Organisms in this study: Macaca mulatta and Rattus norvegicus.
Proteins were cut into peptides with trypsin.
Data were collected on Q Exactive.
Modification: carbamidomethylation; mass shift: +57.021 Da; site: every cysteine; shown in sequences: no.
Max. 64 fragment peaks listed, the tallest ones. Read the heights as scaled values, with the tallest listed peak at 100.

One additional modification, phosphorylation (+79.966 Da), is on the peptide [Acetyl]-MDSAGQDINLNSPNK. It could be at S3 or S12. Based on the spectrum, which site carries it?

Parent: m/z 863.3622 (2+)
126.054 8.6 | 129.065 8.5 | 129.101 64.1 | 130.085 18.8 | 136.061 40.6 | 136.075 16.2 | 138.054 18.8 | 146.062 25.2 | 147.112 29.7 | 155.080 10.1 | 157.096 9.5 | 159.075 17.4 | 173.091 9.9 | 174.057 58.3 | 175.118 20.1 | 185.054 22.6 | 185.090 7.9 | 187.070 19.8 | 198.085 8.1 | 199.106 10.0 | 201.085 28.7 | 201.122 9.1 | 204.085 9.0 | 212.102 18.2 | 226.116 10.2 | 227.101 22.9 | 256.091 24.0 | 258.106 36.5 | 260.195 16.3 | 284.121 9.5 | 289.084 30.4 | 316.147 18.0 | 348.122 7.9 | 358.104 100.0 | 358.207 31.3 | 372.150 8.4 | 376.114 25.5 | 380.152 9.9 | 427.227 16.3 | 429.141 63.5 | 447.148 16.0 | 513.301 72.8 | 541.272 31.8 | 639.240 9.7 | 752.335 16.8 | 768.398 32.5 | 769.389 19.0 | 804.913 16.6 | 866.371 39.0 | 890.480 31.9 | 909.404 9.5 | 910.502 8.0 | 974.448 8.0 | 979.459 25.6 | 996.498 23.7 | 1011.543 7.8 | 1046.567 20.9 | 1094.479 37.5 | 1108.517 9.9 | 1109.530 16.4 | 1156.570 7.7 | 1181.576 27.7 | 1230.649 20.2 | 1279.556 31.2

S12 is the site: [Acetyl]-MDSAGQDINLNS[Phospho]PNK. The evidence from y7 at 866.371, y9 at 1094.479 and y11 at 1279.556 fits S12 and not S3.

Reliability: almost certain
Identified fragments:
358.104: b3-H2O
129.101: y1-H2O
429.141: b4-H2O
174.057: b1
866.371: y7
1094.479: y9
768.398: y7-H3PO4
541.272: y5-H3PO4
358.207: y3
1279.556: y11
289.084: b2
147.112: y1
1181.576: y11-H3PO4
979.459: y8
376.114: b3
146.062: a1
996.498: y9-H3PO4
130.085: y1-NH3
212.102: int. PN
159.075: int. SA
752.335: y6
427.227: y4-H3PO4
447.148: b4
639.240: y5
129.065: int. AG
372.150: int. AGQD
348.122: a3